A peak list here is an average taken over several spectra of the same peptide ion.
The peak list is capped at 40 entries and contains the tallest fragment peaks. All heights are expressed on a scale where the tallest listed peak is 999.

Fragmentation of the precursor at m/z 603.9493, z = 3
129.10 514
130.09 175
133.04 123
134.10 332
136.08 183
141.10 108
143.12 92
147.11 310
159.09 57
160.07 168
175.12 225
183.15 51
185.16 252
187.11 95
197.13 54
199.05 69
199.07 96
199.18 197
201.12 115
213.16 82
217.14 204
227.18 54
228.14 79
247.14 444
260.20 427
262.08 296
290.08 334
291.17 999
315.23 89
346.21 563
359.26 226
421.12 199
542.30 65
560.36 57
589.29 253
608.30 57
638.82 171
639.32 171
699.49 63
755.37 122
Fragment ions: 147.11 = y1+, 608.30 = y6+, 755.37 = y7+, 589.29 = y11++, 638.82 = y12++, 290.08 = b2+, 421.12 = b3+, 129.10 = y1-H2O+, 130.09 = y1-NH3+, 201.12 = y2-NH3+, 133.04 = a1+, 262.08 = a2+, 639.32 = y12++ M+1
Assignment: C(cam)EMIVGIDHFMTASAK - 90%
PTMs: carbamidomethylation on C1
Molecular formula: C77H124N20O24S3
Monoisotopic mass: 1808.8259 Da
Share of listed intensity explained: 35%
Bonds covered: 7 of 15
Protein match: Probable dimethyl sulfoxide reductase chain YnfF (ynfF, P77783)
Position in protein: 495-510
Organism: Escherichia coli

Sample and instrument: Species sampled: Escherichia coli. Peptides were fragmented with HCD.